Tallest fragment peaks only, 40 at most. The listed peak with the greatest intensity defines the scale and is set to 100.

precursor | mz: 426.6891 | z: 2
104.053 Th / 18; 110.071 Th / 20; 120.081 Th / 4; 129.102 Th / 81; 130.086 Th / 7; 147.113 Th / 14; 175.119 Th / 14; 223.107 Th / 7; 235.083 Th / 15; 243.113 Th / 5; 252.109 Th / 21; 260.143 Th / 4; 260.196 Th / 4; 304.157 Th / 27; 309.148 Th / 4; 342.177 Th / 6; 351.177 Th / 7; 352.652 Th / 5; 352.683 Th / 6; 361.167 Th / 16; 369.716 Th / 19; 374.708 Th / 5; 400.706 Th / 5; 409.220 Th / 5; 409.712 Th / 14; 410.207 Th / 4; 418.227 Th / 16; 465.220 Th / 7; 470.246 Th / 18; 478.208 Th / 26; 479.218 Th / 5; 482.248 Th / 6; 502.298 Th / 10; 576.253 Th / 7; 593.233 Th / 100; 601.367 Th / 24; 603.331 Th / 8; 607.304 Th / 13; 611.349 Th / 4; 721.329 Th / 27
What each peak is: y1 +R 175.119, y4 +ACE 478.208, y5 +D 593.233, y6 +K 721.329, y6^2 361.167, b2 +MK 260.143, y6-NH3^2 352.652, b2-NH3 243.113, imm(M) 104.053
Assignment: MKDACER - 0.99
Mods: none; Chemical formula: C32H57N11O12S2; Precursor error: +0.8 ppm; Matched intensity: 35%; Bond coverage: 4 of 6; Stretches of unproven order: A4-E6
Probable second peptide in the scan: NHVNQIK, 2+, precursor 426.74. Ions: y1 147.113, b2 252.109, y2 260.196, b3 351.177, b4 465.220, y4 502.298, y5 601.367

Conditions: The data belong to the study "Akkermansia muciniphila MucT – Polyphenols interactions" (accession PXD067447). The sample was prepared from Akkermansia muciniphila ATCC BAA-835. Experimental condition: strain: MucT (ATCC BAA-835); material: cells; medium: basal medium; treatment: vehicle control; time: 12 h. The proteins underwent trypsin digestion. Fragmentation by HCD; spectra measured on Orbitrap Exploris 480.